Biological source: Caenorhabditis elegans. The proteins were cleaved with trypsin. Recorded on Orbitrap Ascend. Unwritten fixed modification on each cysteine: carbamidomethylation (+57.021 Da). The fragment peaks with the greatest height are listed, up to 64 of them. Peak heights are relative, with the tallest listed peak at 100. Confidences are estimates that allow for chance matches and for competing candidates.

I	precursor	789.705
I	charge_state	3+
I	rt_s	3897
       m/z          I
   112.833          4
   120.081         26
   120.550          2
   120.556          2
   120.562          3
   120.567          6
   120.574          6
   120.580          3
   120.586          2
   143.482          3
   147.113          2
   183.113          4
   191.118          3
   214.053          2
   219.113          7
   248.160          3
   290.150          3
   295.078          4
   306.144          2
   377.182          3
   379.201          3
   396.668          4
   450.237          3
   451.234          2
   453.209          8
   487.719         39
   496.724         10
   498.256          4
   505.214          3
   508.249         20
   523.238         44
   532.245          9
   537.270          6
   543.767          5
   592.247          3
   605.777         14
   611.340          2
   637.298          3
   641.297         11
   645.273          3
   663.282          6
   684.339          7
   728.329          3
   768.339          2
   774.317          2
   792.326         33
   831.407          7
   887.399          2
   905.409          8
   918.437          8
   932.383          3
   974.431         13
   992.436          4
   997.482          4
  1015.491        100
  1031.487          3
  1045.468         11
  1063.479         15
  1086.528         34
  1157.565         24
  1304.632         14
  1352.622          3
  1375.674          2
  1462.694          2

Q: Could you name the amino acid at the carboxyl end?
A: K (lysine).

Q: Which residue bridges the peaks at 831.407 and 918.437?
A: Observed difference: 87.030. Matching residue: serine (S). Residue mass: 87.032.

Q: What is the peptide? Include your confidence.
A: M(ox)M(ox)PLSAEISAFAAPSFFSAMTK
Match probability: 0.99

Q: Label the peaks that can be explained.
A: y9 = 1015.491, y10 = 1086.528, b7 = 792.326, imm(F) = 120.081, y11 = 1157.565, y9 2+ = 508.249, b10 = 1063.479, y12 = 1304.632, b9-H2O = 974.431, b10-H2O = 1045.468, y8 = 918.437, b8 = 905.409, y6 = 684.339, y7 = 831.407, internal-AF = 219.113, b6 = 663.282, y5 = 537.270, y10 2+ = 543.767, y9-H2O = 997.482, b2 = 295.078, internal-PLSAE = 498.256, b9 = 992.436, y4 = 450.237, internal-AFA = 290.150, b4 = 505.214, b6-H2O = 645.273, internal-AF-CO = 191.118, y2 = 248.160, b5 = 592.247, y3 = 379.201, internal-SAFA = 377.182, b13 = 1352.622, b7-CH4SO = 728.329, internal-PSFFSA = 637.298, b8-H2O = 887.399, y13 = 1375.674, b7-H2O = 774.317, y1 = 147.113, internal-PLSAEI = 611.340, internal-SAF = 306.144, y14 = 1462.694

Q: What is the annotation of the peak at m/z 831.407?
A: m/z 831.407 is due to y7, that is, the last 7 residues (FFSAMTK), charge 1+.